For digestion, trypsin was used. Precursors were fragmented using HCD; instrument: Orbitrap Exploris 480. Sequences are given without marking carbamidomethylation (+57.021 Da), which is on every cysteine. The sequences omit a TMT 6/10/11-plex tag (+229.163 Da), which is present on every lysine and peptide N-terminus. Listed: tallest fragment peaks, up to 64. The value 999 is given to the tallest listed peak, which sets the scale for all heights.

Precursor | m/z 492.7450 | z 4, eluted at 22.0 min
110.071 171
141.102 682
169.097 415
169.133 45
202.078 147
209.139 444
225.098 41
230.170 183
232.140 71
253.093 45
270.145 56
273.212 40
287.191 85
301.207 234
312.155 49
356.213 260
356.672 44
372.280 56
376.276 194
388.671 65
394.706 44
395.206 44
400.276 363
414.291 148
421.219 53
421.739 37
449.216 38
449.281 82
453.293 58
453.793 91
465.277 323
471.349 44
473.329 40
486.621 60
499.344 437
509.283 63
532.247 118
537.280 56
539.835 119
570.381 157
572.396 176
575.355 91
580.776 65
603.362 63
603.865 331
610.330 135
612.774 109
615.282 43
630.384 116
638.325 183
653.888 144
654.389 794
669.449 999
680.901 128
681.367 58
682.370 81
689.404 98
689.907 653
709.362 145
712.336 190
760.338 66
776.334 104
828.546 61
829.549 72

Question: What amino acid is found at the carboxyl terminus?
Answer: Arginine, written R.

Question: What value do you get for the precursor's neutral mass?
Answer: By the relation M = (m/z − 1.00728) × 4, M is 1966.951 Da.

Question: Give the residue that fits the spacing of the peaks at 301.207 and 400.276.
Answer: The two peaks differ by 99.069; this matches valine (V), residue mass 99.068.

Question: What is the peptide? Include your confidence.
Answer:
- AVVMNPVDHPM(ox)GGGEGR | almost certain

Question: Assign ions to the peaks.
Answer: 110.07 -> H immonium; 230.17 -> cleaved tag; 232.14 -> y2; 273.21 -> a1; 301.21 -> b1; 356.67 -> y8-CH4SO(2+); 372.28 -> a2; 388.67 -> y8(2+); 400.28 -> b2; 471.35 -> a3; 499.34 -> b3; 532.25 -> y6; 580.78 -> y12-CH4SO(2+); 612.77 -> y12(2+); 615.28 -> y7-CH4SO; 630.38 -> b4; 712.34 -> y8-CH4SO; 776.33 -> y8

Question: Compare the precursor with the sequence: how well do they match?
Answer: The theoretical value, m/z 492.7462, yields a relative error of -2.4 ppm.

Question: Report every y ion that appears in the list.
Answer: y2, y6, y8 and y12.

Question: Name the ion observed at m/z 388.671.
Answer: m/z 388.671, ion y8(2+), the last 8 residues (PMGGGEGR), charge 2+.

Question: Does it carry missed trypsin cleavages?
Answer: It has none.